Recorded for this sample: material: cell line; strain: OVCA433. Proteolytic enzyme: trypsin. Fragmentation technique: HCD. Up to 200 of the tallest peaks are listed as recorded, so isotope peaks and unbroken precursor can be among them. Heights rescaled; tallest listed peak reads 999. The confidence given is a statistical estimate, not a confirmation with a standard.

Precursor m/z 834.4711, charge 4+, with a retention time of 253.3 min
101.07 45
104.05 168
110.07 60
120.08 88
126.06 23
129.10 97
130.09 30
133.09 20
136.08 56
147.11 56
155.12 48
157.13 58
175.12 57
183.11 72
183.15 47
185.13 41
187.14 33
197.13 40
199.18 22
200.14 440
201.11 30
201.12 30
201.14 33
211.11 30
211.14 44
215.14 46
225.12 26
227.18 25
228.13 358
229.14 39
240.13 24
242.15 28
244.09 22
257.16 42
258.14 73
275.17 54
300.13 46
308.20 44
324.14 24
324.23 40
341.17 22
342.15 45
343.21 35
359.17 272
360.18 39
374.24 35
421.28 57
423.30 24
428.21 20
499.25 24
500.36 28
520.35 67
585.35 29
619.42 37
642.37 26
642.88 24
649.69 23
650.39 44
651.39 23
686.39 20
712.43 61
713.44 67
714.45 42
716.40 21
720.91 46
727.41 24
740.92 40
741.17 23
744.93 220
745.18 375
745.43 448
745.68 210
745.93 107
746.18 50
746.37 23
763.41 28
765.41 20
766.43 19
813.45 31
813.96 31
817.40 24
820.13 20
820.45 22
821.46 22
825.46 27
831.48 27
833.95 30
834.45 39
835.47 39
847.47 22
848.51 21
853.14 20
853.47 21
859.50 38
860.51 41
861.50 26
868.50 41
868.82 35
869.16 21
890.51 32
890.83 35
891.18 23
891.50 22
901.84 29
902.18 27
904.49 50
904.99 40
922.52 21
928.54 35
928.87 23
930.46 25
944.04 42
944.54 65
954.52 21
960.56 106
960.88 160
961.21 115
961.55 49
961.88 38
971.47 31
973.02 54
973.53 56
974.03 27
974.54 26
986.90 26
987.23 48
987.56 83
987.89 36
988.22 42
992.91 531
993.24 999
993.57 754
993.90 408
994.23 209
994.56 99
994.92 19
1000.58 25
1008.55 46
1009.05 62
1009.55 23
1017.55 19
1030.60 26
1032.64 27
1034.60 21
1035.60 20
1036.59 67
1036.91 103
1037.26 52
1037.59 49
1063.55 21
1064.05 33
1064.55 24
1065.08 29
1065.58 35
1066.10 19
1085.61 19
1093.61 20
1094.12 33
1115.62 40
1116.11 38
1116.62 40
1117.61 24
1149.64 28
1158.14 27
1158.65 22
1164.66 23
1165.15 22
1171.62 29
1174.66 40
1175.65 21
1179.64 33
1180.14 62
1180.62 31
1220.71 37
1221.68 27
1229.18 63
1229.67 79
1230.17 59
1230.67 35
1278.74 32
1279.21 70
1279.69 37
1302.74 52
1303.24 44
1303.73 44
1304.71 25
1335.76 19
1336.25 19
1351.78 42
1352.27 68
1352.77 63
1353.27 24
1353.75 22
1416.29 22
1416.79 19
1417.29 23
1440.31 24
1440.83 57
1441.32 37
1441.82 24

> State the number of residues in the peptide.
30 residues long.

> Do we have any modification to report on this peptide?
The answer is no.

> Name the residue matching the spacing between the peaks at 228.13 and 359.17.
The difference is 131.04, which corresponds to methionine (M), residue mass 131.04.

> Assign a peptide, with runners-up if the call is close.
  NLMPPLLVVQTLAHNSTATLSVIRDYLVQK - 0.99

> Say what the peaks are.
y27^3 isotope at 993.24; y27^3 2nd isotope at 993.57; y27^3 at 992.91; a2 at 200.14; y27^3 3rd isotope at 993.90; b2 at 228.13; b3 at 359.17; y13-17^2 at 744.93; imm M at 104.05; y26^3 at 960.56; y28^3 isotope at 1036.91; y1-18 at 129.10; y22^2 isotope at 1229.67; y2-17 at 258.14; internal LS-18 at 183.11; y28^3 at 1036.59; internal PPLLV at 520.35; y22^2 at 1229.18; y18^2 isotope at 1009.05; y21^2 isotope at 1180.14; imm H at 110.07; y22^2 2nd isotope at 1230.17; internal LA-28 at 157.13; internal PPLL at 421.28; y1 at 147.11; y17^2 isotope at 973.53; imm Y at 136.08; y2 at 275.17; y17^2 at 973.02; b12-17 at 1302.74; y16^2 at 904.49; internal PL-28 at 183.15; y18^2 at 1008.55; internal TL at 215.14; imm Q at 101.07; b3-17 at 342.15; internal PPL at 308.20; b12-17 isotope at 1303.73; y5 at 650.39; internal PL at 211.14; y2-18 at 257.16; internal LA at 185.13; b8-18 at 860.51; y20^2 at 1115.62; y20^2 2nd isotope at 1116.62; y16^2 isotope at 904.99; internal PLL at 324.23; internal TL-18 at 197.13; b3 isotope at 360.18; b2 isotope at 229.14; y20^2 isotope at 1116.11; y10 at 1220.71; y22^2 3rd isotope at 1230.67; y3 at 374.24; y19^2 isotope at 1065.58; y21^2 at 1179.64; a2 isotope at 201.14; internal TL-28 at 187.14; y24^3 at 890.51; y1-17 at 130.09; internal LS at 201.12; b2-17 at 211.11; y19^2 at 1065.08; y17^2 2nd isotope at 974.03; b8-17 at 861.50; internal LL at 227.18; internal PLLV at 423.30; y26^2 at 1440.31; y18^2 2nd isotope at 1009.55; y5 isotope at 651.39; b26-17^2 2nd isotope at 1417.29; b3-18 at 341.17; y15^2 at 847.47; b26-17^2 at 1416.29; internal LL-28 at 199.18; y8 at 1034.60; y6 at 765.41; b26-17^2 isotope at 1416.79

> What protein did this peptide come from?
Vacuolar protein sorting-associated protein 11 homolog (VPS11, Q9H270), residues 749 to 778.